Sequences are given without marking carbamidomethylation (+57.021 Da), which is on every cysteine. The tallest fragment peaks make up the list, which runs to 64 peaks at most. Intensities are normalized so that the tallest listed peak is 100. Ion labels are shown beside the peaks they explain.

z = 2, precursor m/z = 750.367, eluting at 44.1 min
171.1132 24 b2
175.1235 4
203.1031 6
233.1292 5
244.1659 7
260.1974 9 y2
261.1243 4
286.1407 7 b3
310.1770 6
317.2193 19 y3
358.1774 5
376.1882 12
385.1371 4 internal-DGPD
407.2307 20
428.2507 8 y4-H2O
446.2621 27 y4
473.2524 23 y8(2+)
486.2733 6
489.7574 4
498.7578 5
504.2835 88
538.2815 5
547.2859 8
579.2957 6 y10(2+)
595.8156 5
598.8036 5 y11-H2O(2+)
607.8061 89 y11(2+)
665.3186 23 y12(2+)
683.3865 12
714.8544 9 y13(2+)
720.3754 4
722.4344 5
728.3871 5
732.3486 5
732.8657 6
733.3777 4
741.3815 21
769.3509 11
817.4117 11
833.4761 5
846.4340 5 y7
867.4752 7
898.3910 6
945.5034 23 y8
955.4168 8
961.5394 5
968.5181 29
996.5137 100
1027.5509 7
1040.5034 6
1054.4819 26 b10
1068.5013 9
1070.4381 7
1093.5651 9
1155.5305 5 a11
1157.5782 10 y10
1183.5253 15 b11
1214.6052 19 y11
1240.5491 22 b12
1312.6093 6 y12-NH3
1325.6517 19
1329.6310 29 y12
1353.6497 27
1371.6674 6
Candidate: AVDGPDVREDEGLK (fairly high, 90%)
Mods: none
Elemental formula: C62H102N18O25
Matched intensity: 44%
Backbone bonds with an ion: 9 of 13
Precursor neutral mass: 1498.719 Da

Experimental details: Sample species: Bombyx mori. The sample: material: whole animal; time: pupa, day 3 post-pupation; stage: pupa. The digest was prepared with trypsin. MS instrument: Orbitrap Exploris 480 | fragmentation: HCD.